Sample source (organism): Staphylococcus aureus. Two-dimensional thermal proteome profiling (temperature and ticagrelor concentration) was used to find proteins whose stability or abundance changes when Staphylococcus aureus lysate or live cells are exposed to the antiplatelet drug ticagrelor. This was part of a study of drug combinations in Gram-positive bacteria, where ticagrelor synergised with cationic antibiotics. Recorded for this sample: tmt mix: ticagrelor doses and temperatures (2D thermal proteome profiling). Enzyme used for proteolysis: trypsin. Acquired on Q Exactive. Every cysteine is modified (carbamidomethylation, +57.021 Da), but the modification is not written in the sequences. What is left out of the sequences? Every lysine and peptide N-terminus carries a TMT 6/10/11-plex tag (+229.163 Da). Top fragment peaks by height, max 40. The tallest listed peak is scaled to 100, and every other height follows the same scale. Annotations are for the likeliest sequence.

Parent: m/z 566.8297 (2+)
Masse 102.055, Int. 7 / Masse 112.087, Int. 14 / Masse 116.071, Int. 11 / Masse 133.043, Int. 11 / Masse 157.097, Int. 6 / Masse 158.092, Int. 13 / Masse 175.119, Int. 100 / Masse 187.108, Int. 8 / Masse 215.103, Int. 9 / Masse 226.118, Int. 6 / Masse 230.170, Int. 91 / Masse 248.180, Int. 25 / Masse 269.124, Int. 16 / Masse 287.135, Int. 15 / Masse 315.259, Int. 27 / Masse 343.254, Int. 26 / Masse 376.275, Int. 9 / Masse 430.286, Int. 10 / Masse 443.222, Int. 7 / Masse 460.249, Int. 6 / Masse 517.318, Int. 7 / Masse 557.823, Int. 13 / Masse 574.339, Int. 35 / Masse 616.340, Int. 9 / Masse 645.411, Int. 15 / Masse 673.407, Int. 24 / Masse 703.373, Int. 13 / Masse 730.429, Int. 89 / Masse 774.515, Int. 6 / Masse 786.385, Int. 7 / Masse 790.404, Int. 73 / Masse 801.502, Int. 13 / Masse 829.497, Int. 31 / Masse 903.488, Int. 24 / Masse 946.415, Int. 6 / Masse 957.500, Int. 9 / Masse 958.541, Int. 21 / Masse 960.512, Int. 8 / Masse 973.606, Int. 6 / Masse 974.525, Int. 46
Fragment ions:
175.119  y1 +R
460.249  y4 +GVE
616.340  y6 +GV
703.373  y7 +S
790.404  y8 +S
343.254  b1 +I
430.286  b2 +S
517.318  b3 +S
574.339  b4 +G
673.407  b5 +V
730.429  b6 +G
829.497  b7 +V
958.541  b8 +E
158.092  y1-NH3
287.135  y2-NH3
443.222  y4-NH3
315.259  a1
645.411  a5
801.502  a7
557.823  precursor-H2O 2+
157.097  internal-GV
102.055  imm(E)
112.087  imm(R-NH3)
230.170  tag ion
First choice: ISSGVGVER - 0.99
Mass error: -0.2 ppm
Intensity explained: 76%
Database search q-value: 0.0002
Protein match: Large ribosomal subunit protein bL19 (rplS, P66082)